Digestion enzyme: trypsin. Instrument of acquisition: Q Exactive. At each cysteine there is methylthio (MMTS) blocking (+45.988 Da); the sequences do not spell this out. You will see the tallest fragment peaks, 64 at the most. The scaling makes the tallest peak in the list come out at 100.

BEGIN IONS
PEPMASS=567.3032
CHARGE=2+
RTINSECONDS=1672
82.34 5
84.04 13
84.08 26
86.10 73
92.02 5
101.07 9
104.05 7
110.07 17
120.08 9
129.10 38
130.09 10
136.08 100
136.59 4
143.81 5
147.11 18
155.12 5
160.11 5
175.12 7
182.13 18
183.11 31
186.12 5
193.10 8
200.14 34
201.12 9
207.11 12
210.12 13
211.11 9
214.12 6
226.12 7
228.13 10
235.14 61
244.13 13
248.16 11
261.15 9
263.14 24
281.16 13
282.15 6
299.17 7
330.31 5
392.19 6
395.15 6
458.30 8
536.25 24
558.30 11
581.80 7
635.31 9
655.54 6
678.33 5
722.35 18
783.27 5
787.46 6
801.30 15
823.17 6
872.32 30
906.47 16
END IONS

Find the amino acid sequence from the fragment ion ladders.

The precursor sits at m/z 567.3032 with charge 2+, so the neutral mass is 1132.592 Da.

Reading the y ions from the C-terminus, with water plus a proton (19.018) as the start:
y1 147.11: +128.09 = K
y2 261.15: +114.04 = N
y3 392.19: +131.04 = M
y5 536.25: +144.06 = possibly G + S
y6 635.31: +99.06 = V
y7 722.35: +87.04 = S
y9 906.47: +184.12 = possibly A + L/I
Remainder from the last y ion to MH+: 227.13 = possibly A + R, or L/I + N, or Q + V

Beginning at a proton (1.007), read the b ions from the N-terminus:
b2 228.13: +227.12 = possibly A + R, or L/I + N, or Q + V
b3 299.17: +71.04 = A

Joining the ladders at b 299.17 and y 722.35: 113.09 = L/I

The steps fix (227.12 Da)ALSV(144.06 Da)MNK, where a mass stands for residues that they leave open. I and L are not distinguished.

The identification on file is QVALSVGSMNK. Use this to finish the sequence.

227.12 Da is QV, whose residues add up to 227.127.
144.06 Da is GS, whose residues add up to 144.053.
Its calculated mass is 1132.591 Da, and the precursor gives 1132.592.

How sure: 99%
Interpreted peaks: 147.11 is y1 | 261.15 is y2 | 392.19 is y3 | 536.25 is y5 | 635.31 is y6 | 722.35 is y7 | 906.47 is y9 | 228.13 is b2 | 299.17 is b3 | 129.10 is y1-H2O | 130.09 is y1-NH3 | 244.13 is y2-NH3 | 210.12 is b2-H2O | 211.11 is b2-NH3 | 281.16 is b3-H2O | 282.15 is b3-NH3 | 101.07 is a1 | 200.14 is a2 | 558.30 is precursor-H2O^2 | 84.04 is imm(Q-NH3) | 84.08 is imm(K-NH3) | 86.10 is imm(L/I) | 104.05 is imm(M)